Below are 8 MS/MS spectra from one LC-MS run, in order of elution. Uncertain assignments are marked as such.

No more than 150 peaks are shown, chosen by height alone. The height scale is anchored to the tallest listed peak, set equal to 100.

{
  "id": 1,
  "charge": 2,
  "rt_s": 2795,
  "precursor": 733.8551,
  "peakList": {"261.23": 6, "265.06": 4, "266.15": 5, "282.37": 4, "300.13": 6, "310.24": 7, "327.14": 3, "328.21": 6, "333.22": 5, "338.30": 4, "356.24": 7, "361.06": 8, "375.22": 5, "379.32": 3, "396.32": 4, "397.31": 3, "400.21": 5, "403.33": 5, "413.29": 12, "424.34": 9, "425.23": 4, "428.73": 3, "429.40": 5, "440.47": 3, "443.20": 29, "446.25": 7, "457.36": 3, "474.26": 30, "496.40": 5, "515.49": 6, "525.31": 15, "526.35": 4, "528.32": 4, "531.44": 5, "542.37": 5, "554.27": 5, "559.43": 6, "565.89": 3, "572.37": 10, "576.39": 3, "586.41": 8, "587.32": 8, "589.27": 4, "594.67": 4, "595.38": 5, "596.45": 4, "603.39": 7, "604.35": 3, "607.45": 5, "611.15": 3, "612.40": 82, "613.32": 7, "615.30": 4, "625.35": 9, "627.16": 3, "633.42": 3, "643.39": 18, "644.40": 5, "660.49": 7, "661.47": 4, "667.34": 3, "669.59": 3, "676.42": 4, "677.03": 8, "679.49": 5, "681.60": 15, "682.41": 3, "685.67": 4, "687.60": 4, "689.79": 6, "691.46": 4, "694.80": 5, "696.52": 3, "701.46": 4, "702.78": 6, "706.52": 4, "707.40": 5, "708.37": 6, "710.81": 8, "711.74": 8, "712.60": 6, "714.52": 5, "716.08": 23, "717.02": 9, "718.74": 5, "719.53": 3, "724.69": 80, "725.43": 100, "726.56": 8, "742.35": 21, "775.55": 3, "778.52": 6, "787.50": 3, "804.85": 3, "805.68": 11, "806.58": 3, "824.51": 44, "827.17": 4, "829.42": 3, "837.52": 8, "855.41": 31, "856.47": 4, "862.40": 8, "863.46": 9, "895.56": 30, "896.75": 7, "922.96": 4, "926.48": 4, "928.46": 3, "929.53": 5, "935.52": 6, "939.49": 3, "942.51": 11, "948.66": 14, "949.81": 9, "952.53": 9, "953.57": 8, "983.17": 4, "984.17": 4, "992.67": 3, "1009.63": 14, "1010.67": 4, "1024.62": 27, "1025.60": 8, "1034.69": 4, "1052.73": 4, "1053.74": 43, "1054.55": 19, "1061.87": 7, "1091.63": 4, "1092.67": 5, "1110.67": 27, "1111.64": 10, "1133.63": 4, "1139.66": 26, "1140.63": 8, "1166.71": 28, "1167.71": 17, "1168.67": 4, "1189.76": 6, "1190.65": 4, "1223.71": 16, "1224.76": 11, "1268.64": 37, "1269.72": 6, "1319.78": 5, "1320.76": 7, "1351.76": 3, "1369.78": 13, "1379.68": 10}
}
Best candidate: PTEDEAVISTYNK - very high
Calculated mass: 1465.6937 Da
Ion assignments: 261.23 is y2+, 310.24 is b3-H2O+, 328.21 is b3+, 424.34 is y3+, 443.20 is b4+, 525.31 is y4+, 526.35 is y4+ isotope, 554.27 is b5-H2O+, 572.37 is b5+, 612.40 is y5+, 613.32 is y5+ isotope, 625.35 is b6-H2O+, 643.39 is b6+, 644.40 is b6+ isotope, 707.40 is y6-H2O+, 708.37 is y6-NH3+, 724.69 is precursor-H2O++, 725.43 is y6+, 726.56 is y6+ isotope, 742.35 is b7+, 824.51 is y7+, 837.52 is b8-H2O+, 855.41 is b8+, 856.47 is b8+ isotope, 895.56 is y8+, 896.75 is y8+ isotope, 942.51 is b9+, 1024.62 is y9+, 1139.66 is y10+, 1140.63 is y10+ isotope, 1268.64 is y11+, 1269.72 is y11+ isotope, 1369.78 is y12+

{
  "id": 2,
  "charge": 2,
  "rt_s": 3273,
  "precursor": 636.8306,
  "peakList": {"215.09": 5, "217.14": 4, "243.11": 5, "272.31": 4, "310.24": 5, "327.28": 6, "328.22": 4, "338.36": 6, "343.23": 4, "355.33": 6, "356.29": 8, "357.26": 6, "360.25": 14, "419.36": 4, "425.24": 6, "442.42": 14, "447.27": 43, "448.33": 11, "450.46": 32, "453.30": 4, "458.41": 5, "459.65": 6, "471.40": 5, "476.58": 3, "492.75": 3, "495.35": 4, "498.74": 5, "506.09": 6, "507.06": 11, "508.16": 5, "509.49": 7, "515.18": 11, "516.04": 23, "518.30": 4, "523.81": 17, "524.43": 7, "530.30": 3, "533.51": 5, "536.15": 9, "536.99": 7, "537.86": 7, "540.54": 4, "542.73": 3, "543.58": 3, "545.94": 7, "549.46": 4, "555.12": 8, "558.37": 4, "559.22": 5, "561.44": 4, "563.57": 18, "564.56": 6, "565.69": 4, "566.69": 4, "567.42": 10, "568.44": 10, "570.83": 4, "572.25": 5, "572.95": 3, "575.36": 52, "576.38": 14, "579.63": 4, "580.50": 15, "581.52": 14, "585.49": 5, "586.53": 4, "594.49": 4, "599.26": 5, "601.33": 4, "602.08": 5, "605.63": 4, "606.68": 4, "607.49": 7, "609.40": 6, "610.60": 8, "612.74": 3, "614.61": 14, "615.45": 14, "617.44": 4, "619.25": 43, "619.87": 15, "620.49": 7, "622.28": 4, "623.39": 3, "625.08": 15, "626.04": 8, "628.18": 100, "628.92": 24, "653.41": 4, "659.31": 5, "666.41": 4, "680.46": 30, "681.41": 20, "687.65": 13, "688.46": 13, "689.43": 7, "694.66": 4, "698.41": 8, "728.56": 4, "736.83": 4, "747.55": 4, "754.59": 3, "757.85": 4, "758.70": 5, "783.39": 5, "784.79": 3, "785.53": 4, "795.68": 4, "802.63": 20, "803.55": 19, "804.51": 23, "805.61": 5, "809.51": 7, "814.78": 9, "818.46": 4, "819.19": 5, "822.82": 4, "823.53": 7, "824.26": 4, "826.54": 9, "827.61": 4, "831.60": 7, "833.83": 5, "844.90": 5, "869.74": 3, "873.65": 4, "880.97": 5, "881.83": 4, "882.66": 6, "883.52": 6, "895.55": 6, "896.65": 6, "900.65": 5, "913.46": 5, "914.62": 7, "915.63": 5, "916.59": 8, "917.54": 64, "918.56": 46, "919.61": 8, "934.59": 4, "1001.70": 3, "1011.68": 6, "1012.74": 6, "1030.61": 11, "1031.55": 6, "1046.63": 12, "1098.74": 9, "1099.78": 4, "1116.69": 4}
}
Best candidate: ELIN(deam)NIQSGQR - moderate; ELINN(deam)IQSGQR - very low
The fragments leave the site open.
Ion assignments, assuming the first: 243.11 is b2+, 338.36 is b3-H2O+, 343.23 is y3-NH3+, 356.29 is b3+, 360.25 is y3+, 447.27 is y4+, 448.33 is y4+ isotope, 450.46 is y8-H2O++, 453.30 is b4-H2O+, 516.04 is y9++, 567.42 is b5-H2O+, 575.36 is y5+, 576.38 is y5+ isotope, 628.18 is precursor-H2O++, 680.46 is b6-H2O+, 688.46 is y6+, 689.43 is y6+ isotope, 698.41 is b6+, 809.51 is b7-NH3+, 826.54 is b7+, 827.61 is b7+ isotope, 895.55 is b8-H2O+, 913.46 is b8+, 917.54 is y8+, 918.56 is y8+ isotope, 1030.61 is y9+, 1031.55 is y9+ isotope, 1098.74 is b10+, 1099.78 is b10+ isotope

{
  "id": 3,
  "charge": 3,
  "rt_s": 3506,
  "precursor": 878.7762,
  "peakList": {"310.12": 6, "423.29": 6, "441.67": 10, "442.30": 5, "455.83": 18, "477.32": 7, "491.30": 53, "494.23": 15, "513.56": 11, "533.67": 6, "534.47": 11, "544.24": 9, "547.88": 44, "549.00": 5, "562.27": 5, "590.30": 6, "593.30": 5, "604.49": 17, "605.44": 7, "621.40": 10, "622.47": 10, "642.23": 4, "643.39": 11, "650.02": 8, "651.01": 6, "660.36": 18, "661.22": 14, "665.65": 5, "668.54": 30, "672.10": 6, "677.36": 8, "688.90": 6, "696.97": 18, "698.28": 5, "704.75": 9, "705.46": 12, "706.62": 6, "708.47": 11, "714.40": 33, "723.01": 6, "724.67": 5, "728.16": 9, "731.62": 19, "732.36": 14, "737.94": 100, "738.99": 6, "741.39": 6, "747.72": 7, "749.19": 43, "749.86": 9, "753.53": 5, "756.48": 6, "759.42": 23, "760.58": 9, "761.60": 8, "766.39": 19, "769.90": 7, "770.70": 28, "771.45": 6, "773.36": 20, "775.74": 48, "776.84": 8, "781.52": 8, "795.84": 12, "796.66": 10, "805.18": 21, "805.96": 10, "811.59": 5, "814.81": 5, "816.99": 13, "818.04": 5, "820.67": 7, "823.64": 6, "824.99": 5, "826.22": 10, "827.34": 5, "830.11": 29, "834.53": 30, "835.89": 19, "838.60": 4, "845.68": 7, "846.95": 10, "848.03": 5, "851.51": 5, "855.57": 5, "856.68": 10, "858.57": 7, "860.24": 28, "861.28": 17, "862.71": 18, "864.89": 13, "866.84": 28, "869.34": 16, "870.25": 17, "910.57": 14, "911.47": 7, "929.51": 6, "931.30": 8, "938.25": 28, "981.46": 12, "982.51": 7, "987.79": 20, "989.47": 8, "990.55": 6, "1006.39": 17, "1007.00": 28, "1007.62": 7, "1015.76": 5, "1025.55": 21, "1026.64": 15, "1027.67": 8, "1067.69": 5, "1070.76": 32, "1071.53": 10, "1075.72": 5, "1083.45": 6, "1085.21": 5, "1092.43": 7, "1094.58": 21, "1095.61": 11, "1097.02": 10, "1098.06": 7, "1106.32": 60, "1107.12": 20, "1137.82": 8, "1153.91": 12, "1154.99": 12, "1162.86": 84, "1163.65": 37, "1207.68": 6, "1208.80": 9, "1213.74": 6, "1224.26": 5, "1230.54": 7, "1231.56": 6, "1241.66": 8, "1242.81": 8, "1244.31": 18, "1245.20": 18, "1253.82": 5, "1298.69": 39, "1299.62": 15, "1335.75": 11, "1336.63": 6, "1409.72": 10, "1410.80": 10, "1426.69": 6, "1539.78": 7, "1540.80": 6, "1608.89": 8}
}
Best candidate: SVSDRDIHAIIQGSEHEHQALYK as its M+1 isotope - very high
Calculated mass: 2632.2994 Da
Ion assignments: 310.12 is y2+, 423.29 is y3+, 455.83 is b8++, 477.32 is y4-NH3+, 491.30 is b9++, 494.23 is y4+, 547.88 is b10++, 621.40 is y10++ or y16+++, 650.02 is y11++, 660.36 is b6+, 668.54 is b12++, 696.97 is b13++, 737.94 is b20+++, 741.39 is y6-H2O+, 749.19 is y19+++, 759.42 is y6+, 760.58 is y6+ isotope, 770.70 is y13++, 773.36 is b7+, 775.74 is b21+++, 805.18 is b15++, 862.71 is y15++, 910.57 is b8+, 911.47 is b8+ isotope, 938.25 is b17++, 981.46 is b9+, 982.51 is b9+ isotope, 987.79 is y17++, 1006.39 is b18++, 1025.55 is y8+, 1026.64 is y8+ isotope, 1070.76 is b19++, 1094.58 is b10+, 1095.61 is b10+ isotope, 1106.32 is b20++, 1162.86 is b21++, 1207.68 is b11+, 1224.26 is y21++, 1241.66 is y10+, 1242.81 is y10+ isotope, 1244.31 is b22++, 1298.69 is y11+, 1299.62 is y11+ isotope, 1335.75 is b12+, 1336.63 is b12+ isotope, 1426.69 is y12+, 1539.78 is y13+, 1540.80 is y13+ isotope, 1608.89 is b15+

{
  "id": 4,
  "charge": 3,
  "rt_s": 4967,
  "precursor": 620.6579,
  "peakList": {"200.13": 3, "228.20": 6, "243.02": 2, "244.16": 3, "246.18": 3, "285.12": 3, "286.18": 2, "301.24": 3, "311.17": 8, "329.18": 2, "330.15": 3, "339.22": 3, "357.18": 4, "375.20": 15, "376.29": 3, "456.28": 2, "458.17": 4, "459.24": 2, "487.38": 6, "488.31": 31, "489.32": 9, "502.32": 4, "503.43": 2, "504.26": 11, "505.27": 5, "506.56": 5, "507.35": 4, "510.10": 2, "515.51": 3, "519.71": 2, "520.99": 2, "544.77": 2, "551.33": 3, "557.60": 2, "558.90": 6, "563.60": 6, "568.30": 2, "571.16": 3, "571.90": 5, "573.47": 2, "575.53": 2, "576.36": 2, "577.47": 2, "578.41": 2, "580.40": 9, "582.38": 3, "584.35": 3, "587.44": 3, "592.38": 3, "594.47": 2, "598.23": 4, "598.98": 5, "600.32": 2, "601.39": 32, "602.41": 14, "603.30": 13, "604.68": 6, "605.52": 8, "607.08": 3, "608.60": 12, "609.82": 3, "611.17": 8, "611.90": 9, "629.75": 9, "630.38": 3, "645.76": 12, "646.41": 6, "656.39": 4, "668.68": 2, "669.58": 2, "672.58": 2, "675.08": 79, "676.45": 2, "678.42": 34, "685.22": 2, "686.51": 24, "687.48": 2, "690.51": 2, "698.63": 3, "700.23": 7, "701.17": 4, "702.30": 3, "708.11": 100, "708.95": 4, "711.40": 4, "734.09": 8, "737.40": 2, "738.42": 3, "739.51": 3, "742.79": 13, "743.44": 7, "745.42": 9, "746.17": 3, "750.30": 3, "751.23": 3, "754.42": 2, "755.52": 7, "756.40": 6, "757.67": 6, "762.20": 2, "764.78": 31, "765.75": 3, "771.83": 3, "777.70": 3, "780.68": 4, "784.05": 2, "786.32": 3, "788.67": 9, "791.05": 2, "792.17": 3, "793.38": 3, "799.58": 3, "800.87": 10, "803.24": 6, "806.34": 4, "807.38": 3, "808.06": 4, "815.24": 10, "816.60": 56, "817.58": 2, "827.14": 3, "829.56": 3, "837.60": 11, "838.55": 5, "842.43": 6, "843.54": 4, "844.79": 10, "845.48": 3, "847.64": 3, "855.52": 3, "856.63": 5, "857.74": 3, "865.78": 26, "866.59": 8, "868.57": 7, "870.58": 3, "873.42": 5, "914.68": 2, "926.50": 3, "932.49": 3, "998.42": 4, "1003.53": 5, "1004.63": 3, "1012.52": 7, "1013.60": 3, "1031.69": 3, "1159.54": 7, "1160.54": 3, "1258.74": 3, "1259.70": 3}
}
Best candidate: LNFEPKEGDEVLLEAR as its M+1 isotope - very high
Calculated mass: 1857.9472 Da
Ion assignments: 200.13 is a2+, 246.18 is y2+, 375.20 is y3+ or b3+, 488.31 is y4+, 489.32 is y4+ isotope, 504.26 is b4+, 580.40 is b10++, 601.39 is y5+, 602.41 is y5+ isotope, 629.75 is b11++ or y11++, 678.42 is y12++, 686.51 is b12++, 734.09 is b13-H2O++ or y13-H2O++, 742.79 is y13++ or b13++, 816.60 is y14++, 829.56 is y7+, 1159.54 is b10+, 1160.54 is b10+ isotope

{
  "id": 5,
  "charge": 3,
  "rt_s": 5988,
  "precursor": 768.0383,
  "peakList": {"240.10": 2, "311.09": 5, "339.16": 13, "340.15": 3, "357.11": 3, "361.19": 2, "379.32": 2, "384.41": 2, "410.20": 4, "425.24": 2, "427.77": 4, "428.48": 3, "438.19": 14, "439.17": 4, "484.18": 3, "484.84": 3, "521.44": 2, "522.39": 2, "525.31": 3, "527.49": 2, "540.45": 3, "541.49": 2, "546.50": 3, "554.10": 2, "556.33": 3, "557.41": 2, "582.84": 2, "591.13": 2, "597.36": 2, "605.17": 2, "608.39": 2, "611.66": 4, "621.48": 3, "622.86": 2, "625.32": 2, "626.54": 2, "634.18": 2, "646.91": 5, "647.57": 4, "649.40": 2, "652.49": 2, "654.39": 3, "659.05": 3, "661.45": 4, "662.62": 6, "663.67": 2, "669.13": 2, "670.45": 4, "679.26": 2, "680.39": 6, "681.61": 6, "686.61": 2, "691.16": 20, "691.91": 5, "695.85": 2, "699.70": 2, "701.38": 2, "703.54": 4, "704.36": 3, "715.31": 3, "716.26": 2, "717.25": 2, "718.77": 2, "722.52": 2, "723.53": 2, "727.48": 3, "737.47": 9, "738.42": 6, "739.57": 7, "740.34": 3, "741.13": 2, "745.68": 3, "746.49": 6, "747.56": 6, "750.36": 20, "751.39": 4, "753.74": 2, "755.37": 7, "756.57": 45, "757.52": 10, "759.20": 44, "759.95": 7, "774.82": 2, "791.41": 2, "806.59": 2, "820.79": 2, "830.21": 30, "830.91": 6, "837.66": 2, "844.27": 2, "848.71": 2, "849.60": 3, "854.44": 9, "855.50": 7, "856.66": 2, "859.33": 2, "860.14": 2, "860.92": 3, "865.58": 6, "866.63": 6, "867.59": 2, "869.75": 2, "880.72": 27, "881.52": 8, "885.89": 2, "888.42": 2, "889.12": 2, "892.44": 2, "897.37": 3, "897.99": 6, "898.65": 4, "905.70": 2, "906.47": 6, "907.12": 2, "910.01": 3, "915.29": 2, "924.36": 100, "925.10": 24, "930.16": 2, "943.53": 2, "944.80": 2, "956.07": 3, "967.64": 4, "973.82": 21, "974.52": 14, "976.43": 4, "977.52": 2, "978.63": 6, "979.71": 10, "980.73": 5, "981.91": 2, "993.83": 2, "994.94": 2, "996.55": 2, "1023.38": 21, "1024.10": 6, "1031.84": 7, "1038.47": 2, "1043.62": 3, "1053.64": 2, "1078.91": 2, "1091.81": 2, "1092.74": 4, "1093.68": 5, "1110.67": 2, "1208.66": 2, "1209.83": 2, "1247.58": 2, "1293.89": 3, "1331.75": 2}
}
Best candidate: EQVVSTFMGN(deam)GLAIPHGTDEAK - moderate
Ion assignments: 339.16 is b3-H2O+, 438.19 is b4-H2O+, 439.17 is b4-H2O+ isotope, 691.16 is y14++, 756.57 is y15++, 830.21 is y16++, 854.44 is y8+, 880.72 is y17++, 924.36 is y18++, 967.64 is y9+, 973.82 is y19++, 979.71 is b9+, 980.73 is b9+ isotope, 1023.38 is y20++, 1208.66 is y12+, 1209.83 is y12+ isotope

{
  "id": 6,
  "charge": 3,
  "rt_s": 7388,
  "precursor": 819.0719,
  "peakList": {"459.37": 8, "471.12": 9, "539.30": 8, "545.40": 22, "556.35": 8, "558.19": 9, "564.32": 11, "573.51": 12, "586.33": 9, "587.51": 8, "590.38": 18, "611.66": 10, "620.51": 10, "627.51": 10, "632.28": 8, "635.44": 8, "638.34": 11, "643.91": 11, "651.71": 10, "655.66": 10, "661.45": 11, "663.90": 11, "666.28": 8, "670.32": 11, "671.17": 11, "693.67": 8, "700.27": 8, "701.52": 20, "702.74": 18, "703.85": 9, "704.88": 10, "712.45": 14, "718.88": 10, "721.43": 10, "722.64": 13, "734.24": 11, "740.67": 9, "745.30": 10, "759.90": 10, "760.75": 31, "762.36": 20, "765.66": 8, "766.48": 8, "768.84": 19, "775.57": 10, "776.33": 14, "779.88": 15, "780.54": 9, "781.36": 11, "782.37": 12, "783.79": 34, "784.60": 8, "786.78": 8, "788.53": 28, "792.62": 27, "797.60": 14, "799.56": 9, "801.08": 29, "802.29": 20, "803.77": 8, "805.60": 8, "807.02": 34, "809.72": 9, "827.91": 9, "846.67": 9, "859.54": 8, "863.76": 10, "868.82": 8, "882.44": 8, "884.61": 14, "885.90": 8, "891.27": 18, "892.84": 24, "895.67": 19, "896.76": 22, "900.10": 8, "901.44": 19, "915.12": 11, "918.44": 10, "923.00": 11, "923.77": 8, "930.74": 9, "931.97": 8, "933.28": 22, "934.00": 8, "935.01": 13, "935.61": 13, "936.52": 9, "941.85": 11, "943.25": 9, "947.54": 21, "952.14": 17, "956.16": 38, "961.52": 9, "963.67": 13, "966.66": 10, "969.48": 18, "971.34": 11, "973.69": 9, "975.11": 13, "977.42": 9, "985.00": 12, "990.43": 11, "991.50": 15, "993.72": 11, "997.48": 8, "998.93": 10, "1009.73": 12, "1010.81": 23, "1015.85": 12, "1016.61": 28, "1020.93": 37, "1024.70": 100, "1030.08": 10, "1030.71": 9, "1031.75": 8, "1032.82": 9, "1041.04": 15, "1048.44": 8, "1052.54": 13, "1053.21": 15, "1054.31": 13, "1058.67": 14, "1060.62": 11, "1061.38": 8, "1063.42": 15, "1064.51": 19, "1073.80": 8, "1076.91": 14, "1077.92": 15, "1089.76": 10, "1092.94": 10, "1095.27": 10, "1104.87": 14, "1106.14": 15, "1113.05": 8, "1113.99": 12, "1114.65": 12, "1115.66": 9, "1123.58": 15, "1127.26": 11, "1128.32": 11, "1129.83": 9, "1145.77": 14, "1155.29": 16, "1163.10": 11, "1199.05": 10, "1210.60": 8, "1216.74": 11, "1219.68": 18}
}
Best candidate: VN(deam)C(cam)VAPGPFWSPLQISGGQPQSK - moderate
Ion assignments: 459.37 is y4+, 545.40 is b5+, 701.52 is y7+, 788.53 is y8+, 956.16 is y18++, 1216.74 is b11+

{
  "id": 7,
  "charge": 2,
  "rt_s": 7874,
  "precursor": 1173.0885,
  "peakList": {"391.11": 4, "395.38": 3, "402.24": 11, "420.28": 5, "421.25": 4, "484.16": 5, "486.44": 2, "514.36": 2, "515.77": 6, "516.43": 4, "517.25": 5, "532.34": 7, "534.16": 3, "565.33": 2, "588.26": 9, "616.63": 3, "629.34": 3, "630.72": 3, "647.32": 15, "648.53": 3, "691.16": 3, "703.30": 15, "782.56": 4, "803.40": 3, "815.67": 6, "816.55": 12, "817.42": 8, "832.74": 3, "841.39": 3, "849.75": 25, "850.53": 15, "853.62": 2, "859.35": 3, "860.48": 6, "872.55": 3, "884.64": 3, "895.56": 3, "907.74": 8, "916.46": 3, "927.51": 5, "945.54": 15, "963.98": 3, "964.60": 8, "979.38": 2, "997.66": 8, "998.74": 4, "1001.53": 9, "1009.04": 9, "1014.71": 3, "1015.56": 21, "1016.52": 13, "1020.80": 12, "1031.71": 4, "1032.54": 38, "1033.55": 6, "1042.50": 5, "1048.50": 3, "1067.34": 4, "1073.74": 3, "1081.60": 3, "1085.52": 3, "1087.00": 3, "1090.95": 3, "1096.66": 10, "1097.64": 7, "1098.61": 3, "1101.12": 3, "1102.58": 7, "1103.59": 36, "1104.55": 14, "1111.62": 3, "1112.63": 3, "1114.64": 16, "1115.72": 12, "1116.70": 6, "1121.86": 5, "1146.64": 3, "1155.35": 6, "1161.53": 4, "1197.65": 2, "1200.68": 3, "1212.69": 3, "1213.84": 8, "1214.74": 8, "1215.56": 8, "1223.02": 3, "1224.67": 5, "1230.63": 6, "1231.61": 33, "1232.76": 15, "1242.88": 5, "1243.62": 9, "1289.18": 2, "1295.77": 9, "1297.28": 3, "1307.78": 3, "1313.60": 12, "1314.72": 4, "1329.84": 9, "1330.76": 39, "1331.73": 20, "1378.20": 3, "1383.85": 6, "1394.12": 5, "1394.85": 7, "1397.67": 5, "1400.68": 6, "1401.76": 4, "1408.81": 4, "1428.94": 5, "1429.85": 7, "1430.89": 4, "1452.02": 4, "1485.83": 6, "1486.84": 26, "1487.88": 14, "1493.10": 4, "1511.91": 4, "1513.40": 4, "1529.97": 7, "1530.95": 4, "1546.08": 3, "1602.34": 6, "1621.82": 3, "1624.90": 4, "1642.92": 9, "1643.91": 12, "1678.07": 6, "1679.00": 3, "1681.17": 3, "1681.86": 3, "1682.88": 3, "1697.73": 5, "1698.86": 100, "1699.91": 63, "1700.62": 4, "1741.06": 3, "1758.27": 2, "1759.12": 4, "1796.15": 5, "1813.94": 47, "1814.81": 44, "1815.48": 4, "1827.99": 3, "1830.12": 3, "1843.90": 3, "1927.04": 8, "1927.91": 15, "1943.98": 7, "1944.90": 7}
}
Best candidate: GTFIIDPDGVVQASEIN(deam)ADGIGR - very high
Calculated mass: 2344.1547 Da
Ion assignments: 402.24 is y4+, 514.36 is b5-H2O+, 517.25 is y5+, 532.34 is b5+, 588.26 is y6+, 629.34 is b6-H2O+, 647.32 is b6+, 703.30 is y7+, 816.55 is y8+, 817.42 is y8+ isotope, 907.74 is y18++, 916.46 is b9+, 927.51 is y9-H2O+, 945.54 is y9+, 1015.56 is b10+, 1016.52 is b10+ isotope, 1020.80 is y20++, 1032.54 is y10+, 1033.55 is y10+ isotope, 1096.66 is b11-H2O+, 1097.64 is b11-H2O+ isotope, 1103.59 is y11+, 1104.55 is y11+ isotope, 1114.64 is b11+, 1115.72 is b11+ isotope, 1214.74 is a12+, 1224.67 is b12-H2O+, 1231.61 is y12+, 1232.76 is y12+ isotope, 1295.77 is b13-H2O+, 1313.60 is b13+ or y13-NH3+, 1330.76 is y13+, 1331.73 is y13+ isotope, 1400.68 is b14+, 1401.76 is b14+ isotope, 1429.85 is y14+, 1430.89 is y14+ isotope, 1486.84 is y15+, 1487.88 is y15+ isotope, 1624.90 is b16-H2O+, 1642.92 is b16+, 1681.86 is y17-NH3+, 1682.88 is y17-NH3+ isotope, 1698.86 is y17+, 1699.91 is y17+ isotope, 1813.94 is y18+, 1814.81 is y18+ isotope, 1927.04 is y19+, 1943.98 is b19+, 1944.90 is b19+ isotope

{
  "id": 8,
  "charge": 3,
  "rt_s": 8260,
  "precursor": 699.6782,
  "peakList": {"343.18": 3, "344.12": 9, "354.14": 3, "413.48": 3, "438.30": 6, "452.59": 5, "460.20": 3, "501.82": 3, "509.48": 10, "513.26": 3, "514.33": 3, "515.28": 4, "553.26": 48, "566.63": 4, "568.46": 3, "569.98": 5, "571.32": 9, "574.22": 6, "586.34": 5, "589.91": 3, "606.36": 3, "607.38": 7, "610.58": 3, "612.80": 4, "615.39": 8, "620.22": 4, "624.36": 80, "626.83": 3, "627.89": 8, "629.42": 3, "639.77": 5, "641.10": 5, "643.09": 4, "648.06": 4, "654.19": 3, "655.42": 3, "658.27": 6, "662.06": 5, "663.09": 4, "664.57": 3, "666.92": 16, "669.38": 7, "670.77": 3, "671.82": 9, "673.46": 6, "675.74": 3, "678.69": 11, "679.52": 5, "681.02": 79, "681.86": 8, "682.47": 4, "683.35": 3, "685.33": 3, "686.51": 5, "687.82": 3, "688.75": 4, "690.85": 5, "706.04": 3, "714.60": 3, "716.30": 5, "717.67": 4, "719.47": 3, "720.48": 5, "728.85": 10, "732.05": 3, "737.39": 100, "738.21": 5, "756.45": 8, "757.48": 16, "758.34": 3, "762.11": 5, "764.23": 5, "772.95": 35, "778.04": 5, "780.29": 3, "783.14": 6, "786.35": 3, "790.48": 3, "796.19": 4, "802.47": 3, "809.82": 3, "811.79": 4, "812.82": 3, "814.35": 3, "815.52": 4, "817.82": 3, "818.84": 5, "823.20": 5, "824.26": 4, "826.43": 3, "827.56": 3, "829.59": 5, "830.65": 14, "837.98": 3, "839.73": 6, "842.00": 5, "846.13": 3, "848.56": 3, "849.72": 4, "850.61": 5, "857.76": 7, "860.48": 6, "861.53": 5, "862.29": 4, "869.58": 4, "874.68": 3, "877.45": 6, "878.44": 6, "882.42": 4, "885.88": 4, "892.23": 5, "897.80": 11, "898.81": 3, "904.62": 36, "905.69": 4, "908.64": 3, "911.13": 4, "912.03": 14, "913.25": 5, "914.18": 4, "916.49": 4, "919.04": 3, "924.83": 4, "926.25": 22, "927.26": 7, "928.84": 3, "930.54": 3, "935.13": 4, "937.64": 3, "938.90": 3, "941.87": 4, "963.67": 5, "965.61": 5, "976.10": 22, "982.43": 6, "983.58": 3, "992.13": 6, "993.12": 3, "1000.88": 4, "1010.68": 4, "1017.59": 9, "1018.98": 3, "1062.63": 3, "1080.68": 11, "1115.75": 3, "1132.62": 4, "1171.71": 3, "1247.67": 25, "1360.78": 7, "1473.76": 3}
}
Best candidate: (cam)-REEVDAFLDDIIADYQK - low; RE(cam)EVDAFLDDIIADYQK - very low; REE(cam)VDAFLDDIIADYQK - very low
The fragments leave the site open.
Ion assignments, assuming the first: 343.18 is b2+, 344.12 is b5++, 438.30 is y3+, 509.48 is b8++, 553.26 is y4+, 571.32 is b4+, 624.36 is y5+, 671.82 is b11-H2O++, 681.02 is b11++, 728.85 is b12-H2O++ or b12-NH3++, 737.39 is y6+, 738.21 is y6+ isotope, 757.48 is b6+, 758.34 is b6+ isotope, 772.95 is b13++, 830.65 is b14++, 850.61 is y7+, 904.62 is b7+, 905.69 is b7+ isotope, 912.03 is b15++, 965.61 is y8+, 976.10 is b16++, 1017.59 is b8+, 1080.68 is y9+, 1132.62 is b9+, 1247.67 is b10+, 1360.78 is b11+, 1473.76 is b12+

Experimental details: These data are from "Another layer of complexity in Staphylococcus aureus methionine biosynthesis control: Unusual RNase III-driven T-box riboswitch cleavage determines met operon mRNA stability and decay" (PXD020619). Organism of origin: Staphylococcus aureus subsp. aureus str. Newman. Sample details: strain: Newman; material: cells; medium: chemically defined medium without methionine; treatment: methionine addition after methionine deprivation; dose: 10 mM methionine; time: 240 min after methionine addition; method: Orbitrap Elite, label-free. The protease here was trypsin. The fragments were produced by CID. MS2 resolution: low (0.5 m/z tolerance).